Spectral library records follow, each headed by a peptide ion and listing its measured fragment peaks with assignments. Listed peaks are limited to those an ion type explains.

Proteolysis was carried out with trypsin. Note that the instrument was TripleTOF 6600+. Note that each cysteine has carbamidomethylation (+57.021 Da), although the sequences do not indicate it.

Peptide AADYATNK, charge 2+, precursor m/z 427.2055
115.088/20 a(2)
143.082/30 b(2)
147.111/5 y(1)
187.073/3 internal AD
258.111/19 b(3)
433.242/22 y(4)
492.214/3 b(5)
593.252/3 b(6)
596.306/29 y(5)
711.335/100 y(6)
782.359/21 y(7)
Conf.: 0.99